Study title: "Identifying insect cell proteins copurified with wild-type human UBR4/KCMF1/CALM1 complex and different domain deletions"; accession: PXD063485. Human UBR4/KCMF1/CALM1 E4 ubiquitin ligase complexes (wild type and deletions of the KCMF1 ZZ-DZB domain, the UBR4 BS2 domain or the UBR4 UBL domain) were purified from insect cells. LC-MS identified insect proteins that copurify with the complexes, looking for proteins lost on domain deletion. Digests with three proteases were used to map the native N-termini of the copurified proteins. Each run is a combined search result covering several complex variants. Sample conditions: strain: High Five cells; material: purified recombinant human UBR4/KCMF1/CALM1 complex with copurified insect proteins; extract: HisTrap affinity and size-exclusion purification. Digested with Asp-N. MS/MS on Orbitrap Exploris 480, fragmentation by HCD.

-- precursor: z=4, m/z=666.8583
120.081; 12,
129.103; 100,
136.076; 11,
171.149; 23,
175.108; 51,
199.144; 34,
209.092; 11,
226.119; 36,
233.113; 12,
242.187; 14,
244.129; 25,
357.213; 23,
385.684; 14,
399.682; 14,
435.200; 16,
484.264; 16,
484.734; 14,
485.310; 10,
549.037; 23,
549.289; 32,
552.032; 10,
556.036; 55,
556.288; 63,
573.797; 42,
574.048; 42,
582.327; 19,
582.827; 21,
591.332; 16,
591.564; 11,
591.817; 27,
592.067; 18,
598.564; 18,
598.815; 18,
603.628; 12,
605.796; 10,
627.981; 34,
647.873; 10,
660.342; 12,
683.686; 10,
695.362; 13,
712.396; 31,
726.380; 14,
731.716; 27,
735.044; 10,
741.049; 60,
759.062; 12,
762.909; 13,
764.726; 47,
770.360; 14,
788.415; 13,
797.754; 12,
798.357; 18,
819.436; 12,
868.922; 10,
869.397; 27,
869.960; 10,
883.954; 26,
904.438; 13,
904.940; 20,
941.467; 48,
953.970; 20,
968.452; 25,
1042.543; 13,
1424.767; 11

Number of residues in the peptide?
It contains 23 residues.

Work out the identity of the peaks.
175.11: y(2)
244.13: b(2)
357.21: b(3)
485.31: b(4)
484.26: b(8)^2+
591.33: b(10)^2+
647.87: b(11)^2+
712.40: b(12)^2+
1042.54: b(17)^2+
695.36: b(17)^3+
741.05: b(18)^3+
764.73: b(19)^3+
797.75: b(20)^3+
226.12: b(2)-18
582.33: b(10)-18^2+
798.36: internal PYERDH
136.08: Y immonium
582.83: b(10)-18^2+ isotope

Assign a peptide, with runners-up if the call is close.
DKLKPQEQLTLEPYERDHAVVVG (very high, 99%)

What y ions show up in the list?
y2.

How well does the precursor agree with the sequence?
The calculated m/z equals 666.8552; accordingly, the error equals +4.6 ppm.